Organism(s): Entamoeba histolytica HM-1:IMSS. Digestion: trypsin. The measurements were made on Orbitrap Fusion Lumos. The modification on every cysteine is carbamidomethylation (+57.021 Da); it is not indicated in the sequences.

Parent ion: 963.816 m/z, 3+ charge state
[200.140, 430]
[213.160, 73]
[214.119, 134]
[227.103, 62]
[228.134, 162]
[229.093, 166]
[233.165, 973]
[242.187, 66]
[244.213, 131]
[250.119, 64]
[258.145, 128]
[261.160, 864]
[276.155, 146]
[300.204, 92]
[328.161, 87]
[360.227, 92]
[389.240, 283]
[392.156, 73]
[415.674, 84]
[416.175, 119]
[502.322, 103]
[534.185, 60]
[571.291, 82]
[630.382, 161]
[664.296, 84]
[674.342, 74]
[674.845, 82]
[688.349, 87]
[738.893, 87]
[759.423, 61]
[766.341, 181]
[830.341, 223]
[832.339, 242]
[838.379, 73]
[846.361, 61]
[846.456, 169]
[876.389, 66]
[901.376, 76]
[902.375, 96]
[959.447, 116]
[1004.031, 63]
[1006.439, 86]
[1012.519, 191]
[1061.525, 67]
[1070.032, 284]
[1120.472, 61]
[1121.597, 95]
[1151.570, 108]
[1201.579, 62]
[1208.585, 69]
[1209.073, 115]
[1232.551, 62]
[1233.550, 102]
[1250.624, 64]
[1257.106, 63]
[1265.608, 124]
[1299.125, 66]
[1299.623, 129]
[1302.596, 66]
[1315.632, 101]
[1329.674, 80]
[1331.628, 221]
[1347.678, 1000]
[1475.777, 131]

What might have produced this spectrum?
FLVNNYN(+0.98)GTYNLKPEFQSEGAILEK
How sure: almost certain, 98%

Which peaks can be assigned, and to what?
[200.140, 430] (internal NL-CO)
[213.160, 73] (internal LV)
[214.119, 134] (internal VN)
[227.103, 62] (internal PE)
[228.134, 162] (internal NL)
[229.093, 166] (internal NN)
[233.165, 973] (a2)
[242.187, 66] (internal LK)
[244.213, 131] (unknown)
[250.119, 64] (unknown)
[258.145, 128] (y2-H2O)
[261.160, 864] (b2)
[276.155, 146] (y2)
[300.204, 92] (unknown)
[328.161, 87] (internal VNN)
[360.227, 92] (b3)
[389.240, 283] (y3)
[392.156, 73] (internal NNY)
[415.674, 84] (unknown)
[416.175, 119] (unknown)
[502.322, 103] (y4)
[534.185, 60] (unknown)
[571.291, 82] (b5-NH3)
[630.382, 161] (y6)
[664.296, 84] (unknown)
[674.342, 74] (y12²⁺)
[674.845, 82] (y12²⁺ 13C)
[688.349, 87] (unknown)
[738.893, 87] (unknown)
[759.423, 61] (y7)
[766.341, 181] (unknown)
[830.341, 223] (unknown)
[832.339, 242] (unknown)
[838.379, 73] (unknown)
[846.361, 61] (unknown)
[846.456, 169] (y8)
[876.389, 66] (unknown)
[901.376, 76] (unknown)
[902.375, 96] (unknown)
[959.447, 116] (unknown)
[1004.031, 63] (unknown)
[1006.439, 86] (unknown)
[1012.519, 191] (y18²⁺)
[1061.525, 67] (y19-NH3²⁺)
[1070.032, 284] (y19²⁺)
[1120.472, 61] (unknown)
[1121.597, 95] (unknown)
[1151.570, 108] (y20²⁺)
[1201.579, 62] (unknown)
[1208.585, 69] (y21²⁺)
[1209.073, 115] (unknown)
[1232.551, 62] (unknown)
[1233.550, 102] (unknown)
[1250.624, 64] (y11)
[1257.106, 63] (unknown)
[1265.608, 124] (y22²⁺)
[1299.125, 66] (b23-NH3²⁺)
[1299.623, 129] (b23-NH3²⁺ 13C)
[1302.596, 66] (unknown)
[1315.632, 101] (unknown)
[1329.674, 80] (y12-H2O)
[1331.628, 221] (unknown)
[1347.678, 1000] (y12)
[1475.777, 131] (y13)